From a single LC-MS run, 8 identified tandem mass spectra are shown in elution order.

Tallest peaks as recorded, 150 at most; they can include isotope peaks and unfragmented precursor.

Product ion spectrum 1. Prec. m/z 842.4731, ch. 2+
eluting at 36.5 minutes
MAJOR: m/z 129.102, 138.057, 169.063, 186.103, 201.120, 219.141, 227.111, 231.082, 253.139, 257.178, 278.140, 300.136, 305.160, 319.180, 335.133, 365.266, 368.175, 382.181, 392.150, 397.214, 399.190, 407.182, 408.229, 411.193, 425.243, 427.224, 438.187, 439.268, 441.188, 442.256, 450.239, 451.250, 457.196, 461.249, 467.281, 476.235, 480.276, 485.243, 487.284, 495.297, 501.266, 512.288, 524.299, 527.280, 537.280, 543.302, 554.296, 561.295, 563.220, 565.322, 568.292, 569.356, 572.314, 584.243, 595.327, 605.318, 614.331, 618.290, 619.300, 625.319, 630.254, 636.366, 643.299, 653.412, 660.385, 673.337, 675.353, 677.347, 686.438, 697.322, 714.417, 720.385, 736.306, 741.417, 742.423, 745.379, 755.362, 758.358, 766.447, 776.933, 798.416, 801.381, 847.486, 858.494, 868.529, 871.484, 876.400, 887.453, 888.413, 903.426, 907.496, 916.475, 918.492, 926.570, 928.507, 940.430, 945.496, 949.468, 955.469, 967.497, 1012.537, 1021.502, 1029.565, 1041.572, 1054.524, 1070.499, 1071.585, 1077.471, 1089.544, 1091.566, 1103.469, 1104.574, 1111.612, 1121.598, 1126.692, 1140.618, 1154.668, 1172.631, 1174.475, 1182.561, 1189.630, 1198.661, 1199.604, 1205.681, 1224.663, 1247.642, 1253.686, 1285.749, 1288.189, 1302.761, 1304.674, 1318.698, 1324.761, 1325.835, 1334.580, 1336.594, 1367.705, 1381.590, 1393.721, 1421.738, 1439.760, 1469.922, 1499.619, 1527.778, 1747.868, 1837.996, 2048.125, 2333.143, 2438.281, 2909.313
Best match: GQNVIGLKDSQIADIL
Estimated probability: 90%
Lower-ranked matches: -
Peak identities: 1172.631 is y11 | 1285.749 is y12 +I | 300.136 is b3 +GQN | 399.190 is b4 +V | 512.288 is b5 +I | 1012.537 is b10 | 1140.618 is b11 +Q | 1253.686 is b12 +I | 1324.761 is b13 +A | 1439.760 is b14 +D | 720.385 is b14(2+) | 776.933 is b15(2+) +I | 741.417 is y7-H2O | 742.423 is y7-NH3 | 1154.668 is y11-H2O | 169.063 is b2-NH3 | 382.181 is b4-NH3 | 907.496 is b9-H2O | 1421.738 is b14-H2O

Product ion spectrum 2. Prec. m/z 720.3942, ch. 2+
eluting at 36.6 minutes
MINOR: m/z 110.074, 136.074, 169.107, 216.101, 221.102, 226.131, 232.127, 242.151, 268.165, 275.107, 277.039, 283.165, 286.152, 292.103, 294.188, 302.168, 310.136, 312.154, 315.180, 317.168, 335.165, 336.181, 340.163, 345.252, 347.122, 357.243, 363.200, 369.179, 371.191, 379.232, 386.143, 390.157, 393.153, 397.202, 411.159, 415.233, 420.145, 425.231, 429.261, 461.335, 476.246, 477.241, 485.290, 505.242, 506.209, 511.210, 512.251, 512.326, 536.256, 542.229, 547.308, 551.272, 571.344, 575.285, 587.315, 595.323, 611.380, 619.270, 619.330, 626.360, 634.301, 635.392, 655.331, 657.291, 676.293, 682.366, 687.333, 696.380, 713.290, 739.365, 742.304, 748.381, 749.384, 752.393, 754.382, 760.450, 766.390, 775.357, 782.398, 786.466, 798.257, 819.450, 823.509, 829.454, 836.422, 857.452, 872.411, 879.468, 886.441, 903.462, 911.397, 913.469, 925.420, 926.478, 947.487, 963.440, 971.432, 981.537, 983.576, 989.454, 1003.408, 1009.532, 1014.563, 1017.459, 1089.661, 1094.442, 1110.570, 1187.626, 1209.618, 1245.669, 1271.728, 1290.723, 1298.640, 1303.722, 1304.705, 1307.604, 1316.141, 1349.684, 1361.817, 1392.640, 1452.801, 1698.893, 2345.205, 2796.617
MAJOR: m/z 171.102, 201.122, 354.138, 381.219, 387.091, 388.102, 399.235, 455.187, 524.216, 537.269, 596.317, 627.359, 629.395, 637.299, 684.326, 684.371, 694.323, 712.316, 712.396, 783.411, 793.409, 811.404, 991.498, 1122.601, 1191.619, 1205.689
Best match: DTHTSLGVPTLSIV
Estimated probability: 99%
Lower-ranked matches: -
Peak identities: 629.395 is y6 | 354.138 is b3 +DTH | 455.187 is b4 +T | 542.229 is b5 +S | 655.331 is b6 +L | 712.316 is b7 +G | 811.404 is b8 +V | 1009.532 is b10 +PT | 505.242 is b10(2+) | 1122.601 is b11 +L | 1209.618 is b12 +S | 611.380 is y6-H2O | 1205.689 is y12-H2O | 524.216 is b5-H2O | 637.299 is b6-H2O | 694.323 is b7-H2O | 793.409 is b8-H2O | 397.202 is b8-H2O(2+) | 991.498 is b10-H2O | 1191.619 is b12-H2O | 596.317 is b12-H2O(2+) | 1304.705 is b13-H2O | 783.411 is a8 | 201.122 is int SL | 340.163 is int THT | 110.074 is Imm-H

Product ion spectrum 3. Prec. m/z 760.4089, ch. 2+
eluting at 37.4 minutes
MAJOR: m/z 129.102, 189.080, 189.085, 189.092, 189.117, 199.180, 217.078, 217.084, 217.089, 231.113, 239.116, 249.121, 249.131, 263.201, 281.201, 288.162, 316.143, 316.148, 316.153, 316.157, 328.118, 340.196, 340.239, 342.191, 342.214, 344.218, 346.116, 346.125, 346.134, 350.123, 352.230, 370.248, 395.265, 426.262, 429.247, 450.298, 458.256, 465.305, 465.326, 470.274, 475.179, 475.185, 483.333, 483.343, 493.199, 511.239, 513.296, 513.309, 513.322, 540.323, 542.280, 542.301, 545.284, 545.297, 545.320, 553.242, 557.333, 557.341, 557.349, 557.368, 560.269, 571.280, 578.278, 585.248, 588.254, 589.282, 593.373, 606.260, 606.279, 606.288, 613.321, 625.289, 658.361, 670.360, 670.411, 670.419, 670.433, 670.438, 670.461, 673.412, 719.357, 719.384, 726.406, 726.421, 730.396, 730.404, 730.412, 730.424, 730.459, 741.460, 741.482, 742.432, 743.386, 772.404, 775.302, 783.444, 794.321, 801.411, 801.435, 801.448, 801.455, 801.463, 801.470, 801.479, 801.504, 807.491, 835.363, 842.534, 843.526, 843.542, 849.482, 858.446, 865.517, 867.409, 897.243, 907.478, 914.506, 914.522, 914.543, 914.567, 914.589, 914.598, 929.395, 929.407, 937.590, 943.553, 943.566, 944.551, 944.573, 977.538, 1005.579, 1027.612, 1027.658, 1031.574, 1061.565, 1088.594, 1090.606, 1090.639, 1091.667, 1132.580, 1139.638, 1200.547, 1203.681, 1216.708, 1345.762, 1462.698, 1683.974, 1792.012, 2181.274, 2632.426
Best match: SEEFLIAGKLQDGL
Estimated probability: 99%
Lower-ranked matches: -
Peak identities: 189.117 is y2 +GL | 545.297 is y5 +LQD | 673.412 is y6 +K | 730.412 is y7 +G | 801.448 is y8 +A | 914.522 is y9 +I | 1027.612 is y10 +L | 217.084 is b2 +SE | 346.125 is b3 +E | 493.199 is b4 +F | 606.279 is b5 +L | 719.357 is b6 +I | 1088.594 is b10 | 783.444 is y8-H2O | 328.118 is b3-H2O | 475.185 is b4-H2O | 588.254 is b5-H2O | 772.404 is b7-H2O | 189.085 is a2 | 578.278 is a5

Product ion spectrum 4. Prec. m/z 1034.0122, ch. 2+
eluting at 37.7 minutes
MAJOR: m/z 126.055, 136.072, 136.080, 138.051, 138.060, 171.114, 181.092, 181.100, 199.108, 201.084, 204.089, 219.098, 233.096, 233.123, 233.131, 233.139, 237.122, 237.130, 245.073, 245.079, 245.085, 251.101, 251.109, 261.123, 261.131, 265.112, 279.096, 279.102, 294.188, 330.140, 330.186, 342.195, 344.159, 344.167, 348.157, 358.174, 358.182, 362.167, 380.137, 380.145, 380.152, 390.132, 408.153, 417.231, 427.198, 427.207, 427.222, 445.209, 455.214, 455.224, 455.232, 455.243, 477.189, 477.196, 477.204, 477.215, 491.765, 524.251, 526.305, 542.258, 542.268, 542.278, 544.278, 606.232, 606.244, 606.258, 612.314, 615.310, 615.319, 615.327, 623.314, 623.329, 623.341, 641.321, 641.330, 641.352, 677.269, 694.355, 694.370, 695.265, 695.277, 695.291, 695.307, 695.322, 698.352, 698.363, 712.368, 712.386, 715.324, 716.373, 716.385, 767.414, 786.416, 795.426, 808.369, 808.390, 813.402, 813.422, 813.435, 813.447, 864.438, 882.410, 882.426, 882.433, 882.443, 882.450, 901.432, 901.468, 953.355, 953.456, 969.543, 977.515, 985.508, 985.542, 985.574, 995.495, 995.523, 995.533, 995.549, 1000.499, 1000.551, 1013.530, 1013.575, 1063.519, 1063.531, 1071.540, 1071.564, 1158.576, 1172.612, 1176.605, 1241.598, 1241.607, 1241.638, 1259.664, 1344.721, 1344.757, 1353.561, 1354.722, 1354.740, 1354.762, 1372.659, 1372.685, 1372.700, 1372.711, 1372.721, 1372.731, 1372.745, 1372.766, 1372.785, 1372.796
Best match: YPVPPPYSVATSLPTYDEA
Estimated probability: 90%
Lower-ranked matches: -
Peak identities: 219.098 is y2 +EA | 695.291 is y6 | 808.390 is y7 +L | 261.123 is b2 +YP | 901.432 is b8 | 1000.499 is b9 +V | 1071.540 is b10 +A | 1172.612 is b11 +T | 1259.664 is b12 +S | 1372.711 is b13 +L | 201.084 is y2-H2O | 677.269 is y6-H2O | 1241.598 is b12-H2O | 1354.722 is b13-H2O | 136.072 is a1 | 233.131 is a2 | 1344.721 is a13

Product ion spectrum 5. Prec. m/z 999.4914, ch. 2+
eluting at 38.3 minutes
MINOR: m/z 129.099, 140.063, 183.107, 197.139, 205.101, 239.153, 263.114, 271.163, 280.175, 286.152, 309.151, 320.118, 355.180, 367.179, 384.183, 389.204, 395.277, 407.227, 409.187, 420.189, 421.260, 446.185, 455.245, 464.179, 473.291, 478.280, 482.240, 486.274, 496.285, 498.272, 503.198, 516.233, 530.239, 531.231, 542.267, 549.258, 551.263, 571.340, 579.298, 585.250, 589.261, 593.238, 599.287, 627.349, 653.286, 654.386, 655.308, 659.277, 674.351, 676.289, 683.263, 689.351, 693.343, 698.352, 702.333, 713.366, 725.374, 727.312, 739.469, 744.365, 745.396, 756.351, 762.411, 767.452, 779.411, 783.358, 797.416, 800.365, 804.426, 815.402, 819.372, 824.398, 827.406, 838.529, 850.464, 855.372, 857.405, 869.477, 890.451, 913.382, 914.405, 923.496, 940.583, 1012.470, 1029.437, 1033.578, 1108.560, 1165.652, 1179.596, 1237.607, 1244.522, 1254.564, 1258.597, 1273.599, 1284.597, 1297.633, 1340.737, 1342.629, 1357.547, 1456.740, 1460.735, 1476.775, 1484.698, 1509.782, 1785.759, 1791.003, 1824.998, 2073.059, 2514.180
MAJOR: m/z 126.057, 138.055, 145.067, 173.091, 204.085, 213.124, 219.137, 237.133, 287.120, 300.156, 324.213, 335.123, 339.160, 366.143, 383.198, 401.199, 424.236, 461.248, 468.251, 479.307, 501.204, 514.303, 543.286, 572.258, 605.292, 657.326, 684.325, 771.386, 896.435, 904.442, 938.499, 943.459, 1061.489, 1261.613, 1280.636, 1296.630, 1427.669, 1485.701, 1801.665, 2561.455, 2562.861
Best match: TALDLGFGDAVHVYDGPGPP
Estimated probability: 90%
Lower-ranked matches: -
Peak identities: 213.124 is y2 +PP | 424.236 is y5 +GPG | 702.333 is y7 +YD | 1108.560 is y11 | 1280.636 is y13 +GD | 1427.669 is y14 +F | 1484.698 is y15 +G | 173.091 is b2 +TA | 401.199 is b4 +LD | 514.303 is b5 +L | 890.451 is b9 | 599.287 is b12(2+) +AVH | 1296.630 is b13 +V | 684.325 is y7-H2O | 783.358 is y8-H2O | 904.442 is y18-H2O(2+) | 383.198 is b4-H2O | 496.285 is b5-H2O | 943.459 is b10-H2O | 1179.596 is b12-H2O | 300.156 is int ALD | 1297.633 is b13 isotope | 1485.701 is y15 isotope

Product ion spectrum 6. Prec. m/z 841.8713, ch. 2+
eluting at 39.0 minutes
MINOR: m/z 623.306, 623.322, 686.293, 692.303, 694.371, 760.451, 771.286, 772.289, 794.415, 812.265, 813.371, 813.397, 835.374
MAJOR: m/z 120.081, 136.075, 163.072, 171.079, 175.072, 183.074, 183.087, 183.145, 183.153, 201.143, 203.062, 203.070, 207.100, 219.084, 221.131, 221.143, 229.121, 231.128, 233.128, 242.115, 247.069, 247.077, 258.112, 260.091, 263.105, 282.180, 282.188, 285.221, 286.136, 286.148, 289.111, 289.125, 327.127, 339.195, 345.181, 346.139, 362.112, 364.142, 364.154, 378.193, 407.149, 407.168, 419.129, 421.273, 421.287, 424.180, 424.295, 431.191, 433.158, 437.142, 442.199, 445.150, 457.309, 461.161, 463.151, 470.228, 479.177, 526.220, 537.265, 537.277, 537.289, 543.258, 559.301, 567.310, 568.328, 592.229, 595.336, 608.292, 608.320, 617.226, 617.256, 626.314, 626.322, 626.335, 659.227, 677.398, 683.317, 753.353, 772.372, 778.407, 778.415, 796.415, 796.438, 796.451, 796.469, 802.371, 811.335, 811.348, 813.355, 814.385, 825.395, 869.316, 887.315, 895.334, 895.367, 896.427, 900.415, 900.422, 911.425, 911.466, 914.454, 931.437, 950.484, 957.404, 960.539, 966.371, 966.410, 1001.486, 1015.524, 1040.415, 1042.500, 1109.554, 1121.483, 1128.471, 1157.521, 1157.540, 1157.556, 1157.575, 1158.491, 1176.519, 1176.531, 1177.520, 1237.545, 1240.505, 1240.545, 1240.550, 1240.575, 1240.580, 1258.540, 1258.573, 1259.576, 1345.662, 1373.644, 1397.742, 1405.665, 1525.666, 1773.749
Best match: EAGSPLAGLDMDTFDSG
Estimated probability: 99%
Lower-ranked matches: -
Peak identities: 163.072 is y2 +SG | 526.220 is y5 +TFD | 772.289 is y7 +MD | 887.315 is y8 +D | 1128.471 is y11 +AGL | 258.112 is b3 +EAG | 442.199 is b5 +SP | 626.314 is b7 +LA | 683.317 is b8 +G | 796.438 is b9 +L | 911.466 is b10 +D | 1042.500 is b11 +M | 1157.556 is b12 +D | 1258.573 is b13 +T | 1405.665 is b14 +F | 260.091 is y3-H2O | 407.149 is y4-H2O | 869.316 is y8-H2O | 183.074 is b2-H2O | 327.127 is b4-H2O | 424.180 is b5-H2O | 537.265 is b6-H2O | 608.292 is b7-H2O | 778.415 is b9-H2O | 1240.550 is b13-H2O | 242.115 is int GSP | 282.188 is int PLA | 286.148 is int GLD | 346.139 is int DTF-H2O | 362.112 is int DMD | 364.154 is int DTF | 463.151 is int DMDT | 479.177 is int DTFD | 120.081 is Imm-F | 1259.576 is b13 isotope

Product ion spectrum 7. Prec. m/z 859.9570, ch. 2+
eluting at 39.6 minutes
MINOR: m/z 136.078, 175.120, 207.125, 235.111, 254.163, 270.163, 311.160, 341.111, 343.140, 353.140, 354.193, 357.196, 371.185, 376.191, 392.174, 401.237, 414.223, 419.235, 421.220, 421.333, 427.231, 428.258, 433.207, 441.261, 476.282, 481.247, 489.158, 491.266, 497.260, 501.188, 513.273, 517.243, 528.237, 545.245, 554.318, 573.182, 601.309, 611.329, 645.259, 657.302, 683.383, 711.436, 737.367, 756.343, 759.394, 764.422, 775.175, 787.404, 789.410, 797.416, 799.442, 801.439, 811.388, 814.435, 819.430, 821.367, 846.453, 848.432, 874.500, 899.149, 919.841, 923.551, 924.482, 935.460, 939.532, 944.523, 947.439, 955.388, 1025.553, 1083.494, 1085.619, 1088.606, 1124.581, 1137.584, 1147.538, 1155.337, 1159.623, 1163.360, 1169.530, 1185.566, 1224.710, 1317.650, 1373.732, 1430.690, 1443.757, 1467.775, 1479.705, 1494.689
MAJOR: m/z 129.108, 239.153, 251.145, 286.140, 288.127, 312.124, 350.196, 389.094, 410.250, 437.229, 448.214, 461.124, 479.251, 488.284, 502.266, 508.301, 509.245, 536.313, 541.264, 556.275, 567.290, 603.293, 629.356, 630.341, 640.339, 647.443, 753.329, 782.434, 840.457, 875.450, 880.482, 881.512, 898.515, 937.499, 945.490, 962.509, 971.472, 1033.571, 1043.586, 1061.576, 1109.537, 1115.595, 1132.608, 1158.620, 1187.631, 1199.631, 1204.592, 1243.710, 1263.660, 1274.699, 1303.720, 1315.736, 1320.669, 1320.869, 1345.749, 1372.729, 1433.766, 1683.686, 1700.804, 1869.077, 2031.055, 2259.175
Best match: DGILGMAYPRISVNNV
Estimated probability: 99%
Lower-ranked matches: -
Peak identities: 898.515 is y8 | 1061.576 is y9 +Y | 1132.608 is y10 +A | 1263.660 is y11 +M | 1320.669 is y12 +G | 1433.766 is y13 +L | 286.140 is b3 +DGI | 1187.631 is b11 | 427.231 is y4-H2O | 1043.586 is y9-H2O | 1115.595 is y10-NH3 | 1159.623 is a11 | 136.078 is Imm-Y

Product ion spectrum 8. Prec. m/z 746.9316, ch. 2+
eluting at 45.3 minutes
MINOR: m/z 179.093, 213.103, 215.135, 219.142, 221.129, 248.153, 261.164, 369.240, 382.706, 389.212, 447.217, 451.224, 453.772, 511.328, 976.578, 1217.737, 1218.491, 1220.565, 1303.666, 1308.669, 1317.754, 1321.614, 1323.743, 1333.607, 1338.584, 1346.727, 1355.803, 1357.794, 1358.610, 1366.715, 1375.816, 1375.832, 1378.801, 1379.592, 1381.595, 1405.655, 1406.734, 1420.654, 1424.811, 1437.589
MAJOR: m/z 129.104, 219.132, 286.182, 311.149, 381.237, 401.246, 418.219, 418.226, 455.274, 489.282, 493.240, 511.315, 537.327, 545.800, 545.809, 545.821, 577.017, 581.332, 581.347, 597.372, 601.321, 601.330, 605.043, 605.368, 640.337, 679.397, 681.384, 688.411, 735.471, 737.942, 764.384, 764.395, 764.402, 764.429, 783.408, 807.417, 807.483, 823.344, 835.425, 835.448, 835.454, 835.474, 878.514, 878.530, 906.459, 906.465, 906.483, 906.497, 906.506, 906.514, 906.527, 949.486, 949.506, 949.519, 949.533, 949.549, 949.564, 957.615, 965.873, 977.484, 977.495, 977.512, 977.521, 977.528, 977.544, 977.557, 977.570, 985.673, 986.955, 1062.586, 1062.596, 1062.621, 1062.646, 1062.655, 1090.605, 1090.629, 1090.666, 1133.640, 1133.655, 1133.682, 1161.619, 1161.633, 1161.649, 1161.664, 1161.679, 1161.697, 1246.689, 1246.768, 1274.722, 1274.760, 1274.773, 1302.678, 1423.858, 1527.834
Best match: [Gln->pyro-Glu]-QPLRSAAGAAALALTV
Estimated probability: 99%
Lower-ranked matches: -
Peak identities: 219.132 is y2 +TV | 764.402 is b8 | 382.706 is b8(2+) | 835.448 is b9 +A | 418.226 is b9(2+) | 906.483 is b10 +A | 977.512 is b11 +A | 1090.605 is b12 +L | 545.800 is b12(2+) | 1161.633 is b13 +A | 581.332 is b13(2+) | 1274.722 is b14 +L | 1375.816 is b15 +T | 688.411 is b15(2+) | 1357.794 is b15-H2O | 679.397 is b15-H2O(2+) | 949.519 is a11 | 1062.596 is a12 | 1133.640 is a13 | 737.942 is precursor-H2O(2+)

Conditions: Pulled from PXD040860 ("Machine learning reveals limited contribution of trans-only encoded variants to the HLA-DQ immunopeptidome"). The sample derives from Homo sapiens. Note that the peptides were measured with no protease digestion. Instrument of acquisition: TripleTOF 5600.